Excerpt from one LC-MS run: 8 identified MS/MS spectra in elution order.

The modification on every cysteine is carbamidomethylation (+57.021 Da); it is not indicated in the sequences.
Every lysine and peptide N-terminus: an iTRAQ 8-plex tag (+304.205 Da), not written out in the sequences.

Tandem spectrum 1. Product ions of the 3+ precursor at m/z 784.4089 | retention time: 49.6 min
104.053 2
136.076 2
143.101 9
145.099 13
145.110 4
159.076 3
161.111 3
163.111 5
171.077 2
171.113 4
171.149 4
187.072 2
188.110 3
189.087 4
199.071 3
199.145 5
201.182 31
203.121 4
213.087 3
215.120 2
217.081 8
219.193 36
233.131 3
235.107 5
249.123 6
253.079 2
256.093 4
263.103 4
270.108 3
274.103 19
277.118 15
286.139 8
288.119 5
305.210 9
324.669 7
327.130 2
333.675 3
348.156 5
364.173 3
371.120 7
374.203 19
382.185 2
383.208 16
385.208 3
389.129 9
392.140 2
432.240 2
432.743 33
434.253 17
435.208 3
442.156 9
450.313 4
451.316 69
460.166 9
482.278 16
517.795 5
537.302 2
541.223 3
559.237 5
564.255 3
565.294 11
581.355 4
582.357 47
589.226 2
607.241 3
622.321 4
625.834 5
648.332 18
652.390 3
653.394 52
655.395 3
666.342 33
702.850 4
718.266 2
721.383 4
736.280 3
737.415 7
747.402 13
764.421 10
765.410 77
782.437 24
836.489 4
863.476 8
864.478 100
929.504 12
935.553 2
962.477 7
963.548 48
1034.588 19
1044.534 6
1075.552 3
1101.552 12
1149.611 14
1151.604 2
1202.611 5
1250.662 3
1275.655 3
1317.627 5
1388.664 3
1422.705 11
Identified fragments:
| m/z | ion |
|---|---|
| 864.478 | b5 |
| 765.410 | b4 |
| 451.316 | y1 |
| 653.394 | y3 |
| 963.548 | b6 |
| 582.357 | y2 |
| 666.342 | b3 |
| 782.437 | y4 |
| 1034.588 | b7 |
| 274.103 | int DTG |
| 648.332 | b3-H2O |
| 434.253 | b1 |
| 383.208 | y4-NH3++ |
| 277.118 | int FE |
| 1149.611 | b8 |
| 747.402 | b4-H2O |
| 929.504 | y5 |
| 1101.552 | y7 |
| 565.294 | b2 |
| 1422.705 | b11 |
| 764.421 | y4-H2O |
| 305.210 | cleaved tag |
| 389.129 | int DTGD |
| 217.081 | int DT |
| 286.139 | int VAD |
| 737.415 | a4 |
| 1044.534 | y6 |
| 249.123 | int FE-CO |
| 348.156 | int FEA |
| 1202.611 | y8 |
| 235.107 | int DF-CO |
| 199.145 | int VV |
| 288.119 | int ADT |
| 1317.627 | y9 |
| 171.113 | int VA |
| 836.489 | a5 |
| 256.093 | int DTG-H2O |
| 171.149 | int VV-CO |
| 263.103 | int DF |
| 189.087 | int DT-CO |
| 159.076 | int TG |
| 1388.664 | y10 |
| 385.208 | int VVAD |
| 199.071 | int DT-H2O |
| 1250.662 | b9 |
| 270.108 | int ADT-H2O |
| 187.072 | int AD |
| 537.302 | a2 |
| 935.553 | a6 |
| 104.053 | M immonium |
Top candidate: EMTVVVADTGDFEAMK - near certain

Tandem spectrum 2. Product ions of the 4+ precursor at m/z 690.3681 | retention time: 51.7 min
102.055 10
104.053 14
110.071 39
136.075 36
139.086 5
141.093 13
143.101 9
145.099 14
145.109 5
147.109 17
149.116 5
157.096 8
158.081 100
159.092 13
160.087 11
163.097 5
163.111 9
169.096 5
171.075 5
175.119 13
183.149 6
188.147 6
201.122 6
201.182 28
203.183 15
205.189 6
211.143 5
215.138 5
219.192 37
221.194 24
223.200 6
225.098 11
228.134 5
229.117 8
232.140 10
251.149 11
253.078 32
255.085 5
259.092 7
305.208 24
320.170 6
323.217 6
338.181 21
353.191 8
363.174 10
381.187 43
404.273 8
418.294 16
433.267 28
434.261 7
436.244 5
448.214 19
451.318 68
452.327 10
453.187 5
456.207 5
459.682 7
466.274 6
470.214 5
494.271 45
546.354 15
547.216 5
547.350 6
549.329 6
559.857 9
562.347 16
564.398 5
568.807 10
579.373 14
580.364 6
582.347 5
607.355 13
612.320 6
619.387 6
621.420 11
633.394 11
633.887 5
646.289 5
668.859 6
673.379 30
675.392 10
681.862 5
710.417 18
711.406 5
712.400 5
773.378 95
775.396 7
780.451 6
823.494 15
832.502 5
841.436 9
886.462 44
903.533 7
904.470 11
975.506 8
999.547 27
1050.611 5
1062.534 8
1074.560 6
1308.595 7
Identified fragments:
| m/z | ion |
|---|---|
| 451.318 | y1 |
| 886.462 | b6-H2O |
| 433.267 | b1 |
| 305.208 | cleaved tag |
| 710.417 | y3 |
| 562.347 | y2-NH3 |
| 546.354 | b2 |
| 823.494 | y4 |
| 104.053 | M immonium |
| 579.373 | y2 |
| 904.470 | b6 |
| 675.392 | b3 |
| 102.055 | E immonium |
| 1062.534 | b8 |
| 1308.595 | b10 |
| 1050.611 | y6 |
Top candidate: QIEGGDTGMDLTSVNILMQK - near certain

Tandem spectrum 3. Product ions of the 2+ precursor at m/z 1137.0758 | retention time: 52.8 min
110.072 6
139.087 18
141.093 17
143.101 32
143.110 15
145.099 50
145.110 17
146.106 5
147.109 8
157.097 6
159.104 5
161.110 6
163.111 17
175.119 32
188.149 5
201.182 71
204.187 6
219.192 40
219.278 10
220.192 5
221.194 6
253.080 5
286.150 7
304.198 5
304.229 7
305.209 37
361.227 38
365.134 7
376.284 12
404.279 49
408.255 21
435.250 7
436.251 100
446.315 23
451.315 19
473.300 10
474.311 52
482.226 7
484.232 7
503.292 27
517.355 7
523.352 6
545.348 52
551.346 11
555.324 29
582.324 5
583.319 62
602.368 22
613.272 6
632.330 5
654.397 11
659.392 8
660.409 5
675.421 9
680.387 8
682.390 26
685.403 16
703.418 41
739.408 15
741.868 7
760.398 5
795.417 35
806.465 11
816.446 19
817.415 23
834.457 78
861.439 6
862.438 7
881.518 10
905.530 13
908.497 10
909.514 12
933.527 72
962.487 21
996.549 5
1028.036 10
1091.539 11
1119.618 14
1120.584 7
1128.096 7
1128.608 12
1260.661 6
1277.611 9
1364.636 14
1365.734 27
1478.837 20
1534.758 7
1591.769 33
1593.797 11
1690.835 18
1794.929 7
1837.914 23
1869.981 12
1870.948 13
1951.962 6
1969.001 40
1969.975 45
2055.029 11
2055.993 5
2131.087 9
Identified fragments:
| m/z | ion |
|---|---|
| 436.251 | b1 |
| 583.319 | b2 |
| 305.209 | cleaved tag |
| 1591.769 | y14 |
| 175.119 | y1 |
| 555.324 | a2 |
| 503.292 | y4 |
| 682.390 | b3 |
| 1837.914 | y16 |
| 962.487 | y8 |
| 408.255 | a1 |
| 1690.835 | y15 |
| 739.408 | b4 |
| 1364.636 | y11 |
| 909.514 | b6 |
| 654.397 | a3 |
| 1091.539 | y9 |
| 881.518 | a6 |
| 1277.611 | y10 |
| 286.150 | y2-NH3 |
| 1534.758 | y13 |
| 861.439 | y7 |
| 996.549 | b7 |
| 632.330 | y5 |
| 760.398 | y6 |
Top candidate: MFVGGLSWETTQESLQR - near certain

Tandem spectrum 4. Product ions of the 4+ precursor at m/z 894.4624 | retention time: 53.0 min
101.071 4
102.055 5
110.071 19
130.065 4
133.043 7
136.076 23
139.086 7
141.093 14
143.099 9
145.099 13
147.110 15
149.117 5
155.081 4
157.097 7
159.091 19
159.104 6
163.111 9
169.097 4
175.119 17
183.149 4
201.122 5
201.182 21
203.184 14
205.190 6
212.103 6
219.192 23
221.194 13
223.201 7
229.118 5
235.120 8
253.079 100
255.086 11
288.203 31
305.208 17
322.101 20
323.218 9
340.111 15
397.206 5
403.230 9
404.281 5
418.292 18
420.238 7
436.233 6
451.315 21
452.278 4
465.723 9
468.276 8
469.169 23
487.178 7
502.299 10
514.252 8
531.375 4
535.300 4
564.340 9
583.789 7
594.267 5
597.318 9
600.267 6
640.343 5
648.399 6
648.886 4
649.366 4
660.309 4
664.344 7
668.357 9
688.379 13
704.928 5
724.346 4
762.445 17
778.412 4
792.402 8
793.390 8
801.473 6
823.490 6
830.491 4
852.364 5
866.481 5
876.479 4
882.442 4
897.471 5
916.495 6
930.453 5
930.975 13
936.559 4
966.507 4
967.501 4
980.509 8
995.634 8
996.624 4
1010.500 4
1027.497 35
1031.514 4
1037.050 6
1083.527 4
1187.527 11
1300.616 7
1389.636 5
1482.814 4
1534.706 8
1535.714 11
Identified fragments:
| m/z | ion |
|---|---|
| 288.203 | y2 |
| 136.076 | Y immonium |
| 159.091 | W immonium |
| 175.119 | y1 |
| 688.379 | y5 |
| 930.975 | b11++ |
| 502.299 | y4 |
| 668.357 | b3 |
| 403.230 | y3 |
| 597.318 | b2 |
| 980.509 | b12++ |
| 468.276 | b1 |
| 916.495 | y7 |
| 1037.050 | b13++ |
| 897.471 | b5 |
| 102.055 | E immonium |
| 1389.636 | y11 |
| 1031.514 | y8 |
| 101.071 | Q immonium |
| 1083.527 | b7 |
Top candidate: YEATQGESEKEVLLDENDDLWVDLR - very likely

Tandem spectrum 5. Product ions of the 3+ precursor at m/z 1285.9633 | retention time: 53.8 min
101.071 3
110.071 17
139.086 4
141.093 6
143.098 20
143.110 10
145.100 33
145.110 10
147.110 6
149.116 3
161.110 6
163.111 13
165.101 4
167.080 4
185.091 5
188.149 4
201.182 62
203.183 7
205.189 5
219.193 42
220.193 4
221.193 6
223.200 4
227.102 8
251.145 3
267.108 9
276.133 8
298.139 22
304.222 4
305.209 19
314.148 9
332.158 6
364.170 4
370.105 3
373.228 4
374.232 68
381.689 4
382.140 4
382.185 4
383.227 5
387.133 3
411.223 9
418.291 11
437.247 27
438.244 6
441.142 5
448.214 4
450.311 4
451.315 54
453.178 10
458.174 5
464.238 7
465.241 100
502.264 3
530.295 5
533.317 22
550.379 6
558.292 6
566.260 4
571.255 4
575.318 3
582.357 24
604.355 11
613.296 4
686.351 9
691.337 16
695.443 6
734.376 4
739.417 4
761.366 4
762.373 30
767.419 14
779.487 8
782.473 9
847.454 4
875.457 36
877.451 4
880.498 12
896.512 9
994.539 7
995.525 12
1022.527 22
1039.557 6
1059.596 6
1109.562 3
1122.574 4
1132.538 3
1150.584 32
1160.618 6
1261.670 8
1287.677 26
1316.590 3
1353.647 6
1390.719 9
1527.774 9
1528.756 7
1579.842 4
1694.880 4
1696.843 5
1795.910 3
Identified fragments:
| m/z | ion |
|---|---|
| 465.241 | b1 |
| 451.315 | y1 |
| 875.457 | b5 |
| 1150.584 | b7 |
| 762.373 | b4 |
| 437.247 | a1 |
| 582.357 | y2 |
| 298.139 | int PEA |
| 1022.527 | b6 |
| 305.209 | cleaved tag |
| 110.071 | H immonium |
| 691.337 | b3 |
| 1527.774 | y10 |
| 686.351 | int PEALFQ |
| 896.512 | y5 |
| 782.473 | y4 |
| 411.223 | int PEAL |
| 1390.719 | y9 |
| 314.148 | int PSF-H2O |
| 1261.670 | y8 |
| 558.292 | int PEALF |
| 695.443 | y3 |
| 332.158 | int PSF |
| 1160.618 | y7 |
| 1353.647 | y21++ |
| 383.227 | y4-NH3++ |
| 530.295 | y6++ |
| 734.376 | a4 |
| 101.071 | Q immonium |
| 502.264 | int PSFLG |
Top candidate: CPEALFQPSFLGMESCGIHETTYNSIMK - near certain

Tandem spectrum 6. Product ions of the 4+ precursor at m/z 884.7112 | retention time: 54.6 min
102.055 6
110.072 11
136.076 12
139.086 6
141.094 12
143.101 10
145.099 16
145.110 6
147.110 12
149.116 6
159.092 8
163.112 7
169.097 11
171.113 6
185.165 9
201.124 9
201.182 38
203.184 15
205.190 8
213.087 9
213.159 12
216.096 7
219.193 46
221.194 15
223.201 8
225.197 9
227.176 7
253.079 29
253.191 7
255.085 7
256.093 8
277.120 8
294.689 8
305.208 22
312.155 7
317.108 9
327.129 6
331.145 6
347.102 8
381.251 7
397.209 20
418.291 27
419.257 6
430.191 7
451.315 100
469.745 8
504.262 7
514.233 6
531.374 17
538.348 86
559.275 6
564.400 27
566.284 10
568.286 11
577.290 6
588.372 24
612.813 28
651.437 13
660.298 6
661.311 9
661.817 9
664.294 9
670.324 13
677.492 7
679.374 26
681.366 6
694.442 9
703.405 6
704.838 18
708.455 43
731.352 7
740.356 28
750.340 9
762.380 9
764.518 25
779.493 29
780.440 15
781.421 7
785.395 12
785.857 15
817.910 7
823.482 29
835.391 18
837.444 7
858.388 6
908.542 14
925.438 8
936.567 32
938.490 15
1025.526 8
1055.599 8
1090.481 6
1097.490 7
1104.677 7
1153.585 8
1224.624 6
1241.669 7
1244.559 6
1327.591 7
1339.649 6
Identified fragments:
| m/z | ion |
|---|---|
| 451.315 | y1 |
| 538.348 | y2 |
| 708.455 | y4 |
| 779.493 | y5 |
| 612.813 | y9-NH3++ |
| 679.374 | b3 |
| 938.490 | b6 |
| 908.542 | y6 |
| 651.437 | y3 |
| 566.284 | b2 |
| 347.102 | int ADC |
| 1153.585 | b8 |
| 1025.526 | b7 |
| 1055.599 | y7 |
| 837.444 | b5 |
| 1241.669 | y9 |
| 381.251 | y5-H2O++ |
| 216.096 | int GTG |
| 1224.624 | b9 |
| 331.145 | int CAV |
| 419.257 | b1 |
| 1339.649 | b10 |
| 102.055 | E immonium |
Top candidate: NM[Oxidation]ITGTSQADCAVLIVAAGTGEFEAGISK - near certain

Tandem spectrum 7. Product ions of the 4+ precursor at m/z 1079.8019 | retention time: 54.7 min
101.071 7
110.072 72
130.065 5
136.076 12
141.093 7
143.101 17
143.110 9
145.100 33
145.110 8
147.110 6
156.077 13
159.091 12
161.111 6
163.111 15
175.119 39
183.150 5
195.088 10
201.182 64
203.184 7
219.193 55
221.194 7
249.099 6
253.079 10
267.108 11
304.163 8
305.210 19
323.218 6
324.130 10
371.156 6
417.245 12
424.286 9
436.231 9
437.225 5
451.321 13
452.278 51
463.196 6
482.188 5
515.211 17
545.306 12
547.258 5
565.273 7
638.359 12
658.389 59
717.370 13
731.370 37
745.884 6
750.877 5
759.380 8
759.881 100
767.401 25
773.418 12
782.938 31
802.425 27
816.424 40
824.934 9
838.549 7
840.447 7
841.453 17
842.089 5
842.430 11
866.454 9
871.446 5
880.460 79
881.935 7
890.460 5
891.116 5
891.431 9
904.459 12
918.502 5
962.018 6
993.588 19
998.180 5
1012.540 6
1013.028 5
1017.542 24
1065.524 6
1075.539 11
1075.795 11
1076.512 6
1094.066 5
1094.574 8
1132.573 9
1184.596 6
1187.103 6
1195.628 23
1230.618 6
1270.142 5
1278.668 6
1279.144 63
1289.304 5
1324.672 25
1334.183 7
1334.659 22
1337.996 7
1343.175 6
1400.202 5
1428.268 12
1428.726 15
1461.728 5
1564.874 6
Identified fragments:
| m/z | ion |
|---|---|
| 759.881 | b10++ |
| 880.460 | b12++ |
| 110.072 | H immonium |
| 1279.144 | y20++ |
| 658.389 | y5 |
| 452.278 | b1 |
| 816.424 | b11++ |
| 175.119 | y1 |
| 731.370 | b9++ |
| 782.938 | y10++ |
| 767.401 | b3 |
| 1324.672 | b8 |
| 1017.542 | y8 |
| 1195.628 | b7 |
| 1334.659 | y21-NH3++ |
| 993.588 | b5 |
| 638.359 | b2 |
| 545.306 | y4 |
| 904.459 | y7 |
| 773.418 | y6 |
| 136.076 | Y immonium |
| 417.245 | y3 |
| 159.091 | W immonium |
| 1075.795 | prec-NH3++++ 13C |
| 267.108 | int EH |
| 1075.539 | prec-NH3++++ |
| 195.088 | int HG |
| 324.130 | int EHG |
| 436.231 | int HGIQ |
| 1132.573 | y9 |
| 424.286 | a1 |
| 1094.574 | y16++ 13C |
| 304.163 | y2 |
| 101.071 | Q immonium |
| 840.447 | y11++ |
| 1334.183 | y21-H2O++ |
| 371.156 | int PSGE |
| 962.018 | y14++ |
| 1012.540 | y15++ |
| 1564.874 | y10 |
| 1187.103 | y18++ |
| 1343.175 | y21++ |
| 1065.524 | b16++ |
| 1230.618 | y19++ |
| 249.099 | int EH-H2O |
| 998.180 | y24+++ |
| 918.502 | y13++ |
| 871.446 | b12-H2O++ |
| 1461.728 | b9 |
| 750.877 | b10-H2O++ |
| 1094.066 | y16++ |
| 1270.142 | y20-H2O++ |
Top candidate: FWEIISDEHGIQPSGEYTSGVDKDLMDLQLER - near certain

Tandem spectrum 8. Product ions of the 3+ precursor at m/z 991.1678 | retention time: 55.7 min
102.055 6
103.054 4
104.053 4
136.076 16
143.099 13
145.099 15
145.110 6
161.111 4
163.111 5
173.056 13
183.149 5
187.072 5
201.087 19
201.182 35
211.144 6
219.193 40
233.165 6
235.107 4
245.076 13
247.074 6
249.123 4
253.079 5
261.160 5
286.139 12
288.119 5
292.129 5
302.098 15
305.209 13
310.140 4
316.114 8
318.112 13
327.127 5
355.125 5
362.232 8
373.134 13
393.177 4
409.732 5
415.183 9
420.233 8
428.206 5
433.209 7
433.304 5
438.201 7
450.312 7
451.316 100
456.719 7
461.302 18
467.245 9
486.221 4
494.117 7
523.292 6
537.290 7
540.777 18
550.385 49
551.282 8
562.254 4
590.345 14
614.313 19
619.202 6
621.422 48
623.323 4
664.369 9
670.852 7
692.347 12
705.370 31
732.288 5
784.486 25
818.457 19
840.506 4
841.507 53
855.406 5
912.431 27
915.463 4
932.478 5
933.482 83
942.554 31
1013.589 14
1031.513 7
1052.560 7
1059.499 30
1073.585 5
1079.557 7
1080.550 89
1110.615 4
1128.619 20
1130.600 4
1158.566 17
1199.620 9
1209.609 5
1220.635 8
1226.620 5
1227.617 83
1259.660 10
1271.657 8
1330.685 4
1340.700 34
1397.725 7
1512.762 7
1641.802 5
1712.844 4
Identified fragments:
| m/z | ion |
|---|---|
| 451.316 | y1 |
| 1080.550 | b7 |
| 933.482 | b6 |
| 1227.617 | b8 |
| 841.507 | y5 |
| 550.385 | y2 |
| 621.422 | y3 |
| 1340.700 | b9 |
| 942.554 | y6 |
| 705.370 | b4 |
| 784.486 | y4 |
| 1128.619 | y8 |
| 201.087 | int EA |
| 818.457 | b5 |
| 461.302 | b2 |
| 136.076 | Y immonium |
| 302.098 | int GDE |
| 1013.589 | y7 |
| 590.345 | b3 |
| 173.056 | int GD |
| 245.076 | int ED |
| 318.112 | int AMD |
| 373.134 | int GDEA |
| 286.139 | int IGD |
| 1259.660 | y9 |
| 1199.620 | a8 |
| 415.183 | int IGDE |
| 362.232 | b1 |
| 316.114 | int DEA |
| 433.209 | int FIGD |
| 1512.762 | b11 |
| 1052.560 | a7 |
| 1397.725 | b10 |
| 233.165 | int FI-CO |
| 247.074 | int MD |
| 102.055 | E immonium |
| 1641.802 | b12 |
| 433.304 | a2 |
| 187.072 | int DA |
| 1209.609 | b8-H2O |
| 288.119 | int DAT |
| 261.160 | int FI |
| 292.129 | int GYA |
| 1330.685 | y10 |
| 104.053 | M immonium |
| 393.177 | int ATGY |
| 1110.615 | y8-H2O |
| 1712.844 | b13 |
| 915.463 | b6-H2O |
| 235.107 | int YA |
Top candidate: GVEDLDFFIGDEAMDATGYAVK - near certain

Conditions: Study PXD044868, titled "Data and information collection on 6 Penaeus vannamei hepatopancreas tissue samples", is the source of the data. organism=Penaeus vannamei. Experimental condition: material: hepatopancreas; treatment: white spot syndrome virus infection; time: 12 h post infection. Enzyme: trypsin. Source instrument: Q Exactive HF.